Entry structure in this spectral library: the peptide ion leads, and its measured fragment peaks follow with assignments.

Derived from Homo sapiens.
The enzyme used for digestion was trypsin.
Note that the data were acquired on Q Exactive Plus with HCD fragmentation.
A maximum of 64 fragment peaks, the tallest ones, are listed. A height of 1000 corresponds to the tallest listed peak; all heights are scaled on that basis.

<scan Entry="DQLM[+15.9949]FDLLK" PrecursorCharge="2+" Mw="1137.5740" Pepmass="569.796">
<peak_mz>102.056 115.050 120.081 120.896 129.066 129.102 130.086 133.061 136.076 147.113 175.119 183.149 184.072 199.071 199.180 209.056 210.041 211.144 211.769 212.102 216.098 226.083 227.066 244.093 260.197 261.128 264.143 268.165 294.144 322.140 353.253 357.177 373.282 376.185 381.253 399.261 410.140 459.225 469.179 488.304 507.741 523.221 572.304 634.529 635.374 646.161 718.411 731.266 782.407 831.496 895.485 896.501 951.517</peak_mz>
<rel_int>99 88 224 70 118 415 261 1000 135 450 219 156 97 87 89 82 79 116 71 83 109 221 410 831 258 113 137 237 134 118 124 133 206 91 94 145 167 105 127 111 82 224 88 85 267 86 294 141 207 403 256 114 103</rel_int>
<ann>"" "" "immonium F" "" "" "y1-H2O" "y1-NH3" "" "" "y1" "" "" "" "" "" "" "" "" "" "" "a2" "b2-H2O" "b2-NH3" "b2" "y2" "" "" "" "" "" "" "b3" "y3" "int(FDL)" "" "" "int(M[+15.9949]FD)" "" "" "y4" "" "int(LM[+15.9949]FD)" "" "" "y5" "" "y6-CH4SO" "" "y6" "y7-CH4SO" "y7" "" ""</ann>
</scan>
Conf.: confident

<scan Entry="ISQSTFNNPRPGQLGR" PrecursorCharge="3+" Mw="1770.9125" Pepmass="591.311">
<peak_mz>101.071 102.055 105.066 110.072 120.081 129.102 130.086 136.076 147.113 155.118 173.128 175.119 181.061 198.088 200.140 201.123 216.098 223.155 244.129 244.165 246.098 248.161 249.161 251.151 264.109 312.169 329.191 341.219 343.198 347.229 355.118 414.272 430.241 440.209 440.759 444.734 445.246 468.202 482.291 485.272 501.279 518.603 554.804 556.309 581.285 600.347 615.349 627.357 628.340 678.859 713.433 713.864 722.377 777.388 777.895 778.401 786.410 812.898 820.914 826.514 829.922 863.487 889.429 906.462</peak_mz>
<rel_int>363 72 74 834 332 469 148 851 293 70 180 269 69 74 85 209 168 159 280 118 212 267 393 199 78 149 90 259 71 148 532 126 97 122 204 71 94 289 125 76 353 127 192 81 142 483 111 272 312 352 727 85 1000 74 257 361 337 72 125 408 763 135 69 77</rel_int>
<ann>"immonium Q" "" "" "" "immonium F" "" "" "" "" "" "a2" "y1" "" "" "" "b2" "" "" "" "" "" "" "" "" "" "" "" "" "" "" "" "" "" "" "y8^2+" "" "" "" "" "" "" "" "y10^2+" "" "" "" "" "y6" "y11^2+" "y12^2+" "" "y13-NH3^2+" "y13^2+" "" "y14-NH3^2+" "y14-NH3^2+ 13C" "y14^2+" "" "y15-H2O^2+" "" "y15^2+" "y8-NH3" "" ""</ann>
</scan>
Conf.: confident

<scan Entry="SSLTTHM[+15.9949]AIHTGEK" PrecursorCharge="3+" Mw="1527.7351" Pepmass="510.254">
<peak_mz>101.071 102.055 110.072 120.081 122.071 129.066 129.102 130.087 136.076 147.076 147.113 157.134 169.134 173.129 175.072 175.120 185.129 185.165 187.144 193.109 195.088 201.123 204.077 215.140 221.104 233.132 239.114 270.144 272.171 333.178 336.158 379.666 426.223 434.222 466.243 467.842 468.839 474.748 478.280 479.248 488.255 500.755 520.254 529.280 534.249 553.267 570.771 571.280 581.282 589.298 621.300 638.288 664.991 671.310 755.403 758.321 801.348 834.370 838.441 851.437 872.383 902.433 927.398 948.489</peak_mz>
<rel_int>198 296 1000 327 124 227 925 288 646 518 336 344 179 259 331 430 97 119 103 132 105 96 107 98 303 333 192 117 176 131 144 108 121 241 227 364 128 446 94 104 196 94 160 126 250 107 131 349 105 93 111 139 110 295 225 212 323 265 232 123 159 130 188 144</rel_int>
<ann>"" "immonium E" "immonium H" "" "" "" "y1-H2O" "y1-NH3" "" "a2" "y1" "" "" "" "b2" "" "" "" "" "" "" "" "" "" "" "" "" "b3-H2O" "" "y3" "" "" "" "y4" "" "" "" "" "" "" "y9-CH4SO^2+" "" "y9^2+" "" "" "y5-H2O" "y10^2+" "y5" "" "y11-CH4SO^2+" "y11^2+" "" "" "" "y7" "" "" "" "y8-CH4SO" "" "" "y8" "" ""</ann>
</scan>
Conf.: confident